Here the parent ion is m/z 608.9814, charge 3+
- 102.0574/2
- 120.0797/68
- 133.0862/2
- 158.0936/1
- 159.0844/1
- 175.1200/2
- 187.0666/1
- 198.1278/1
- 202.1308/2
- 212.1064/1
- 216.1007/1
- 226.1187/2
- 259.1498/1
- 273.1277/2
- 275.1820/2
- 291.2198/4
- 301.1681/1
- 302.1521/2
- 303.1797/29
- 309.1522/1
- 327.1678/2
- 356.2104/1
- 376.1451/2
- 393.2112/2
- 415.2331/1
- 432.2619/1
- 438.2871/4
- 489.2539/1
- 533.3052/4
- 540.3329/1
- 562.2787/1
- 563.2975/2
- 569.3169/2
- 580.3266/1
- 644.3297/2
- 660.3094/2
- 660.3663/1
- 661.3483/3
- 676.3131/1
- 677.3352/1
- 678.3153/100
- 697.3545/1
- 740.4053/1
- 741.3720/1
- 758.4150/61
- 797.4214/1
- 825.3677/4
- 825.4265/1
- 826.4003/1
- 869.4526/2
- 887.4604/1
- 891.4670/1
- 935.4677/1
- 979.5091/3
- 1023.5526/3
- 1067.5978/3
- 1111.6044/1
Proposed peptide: [iTRAQ4plex]-GTPYDFLEPQTIGSR, probability 0.99
Modified residues: an iTRAQ 4-plex tag on the N-terminus | Theoretical neutral mass: 1823.9176 Da | Precursor error: +2.6 ppm | Intensity explained: 84% | Cleavages seen: 9 of 14 | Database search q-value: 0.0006 | Protein match: Aldose 1-epimerase (COLO4_10426, A0A1R3K8L0) | Location: 217-231 | Precursor neutral mass: 1823.922 Da
Annotated peaks:
678.3153	b5
120.0797	imm. F
758.4150	y7
303.1797	b2
533.3052	y5
202.1308	b1
226.1187	internal PQ
563.2975	b4
644.3297	y6-NH3
275.1820	a2
327.1678	internal PQT
660.3094	b5-H2O
102.0574	imm. E
175.1200	y1
302.1521	y3-NH3
376.1451	internal PYD
869.4526	y8-H2O
415.2331	y4-NH3
198.1278	internal PQ-CO
158.0936	y1-NH3
740.4053	y7-H2O
887.4604	y8
432.2619	y4
301.1681	y3-H2O
309.1522	internal PQT-H2O

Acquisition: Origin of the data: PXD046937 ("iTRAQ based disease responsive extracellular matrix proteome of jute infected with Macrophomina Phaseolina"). The material is from Corchorus olitorius. The sample: run type: fraction series; material: seedling extracellular matrix; extract: CaCl2-extracted cell wall proteins; itraq mix: uninfected control (114), Macrophomina phaseolina infected 24 h (115), 48 h (116), 96 h (117); fraction: SCX fraction 5. Protease used: trypsin. Instrument used: TripleTOF 6600.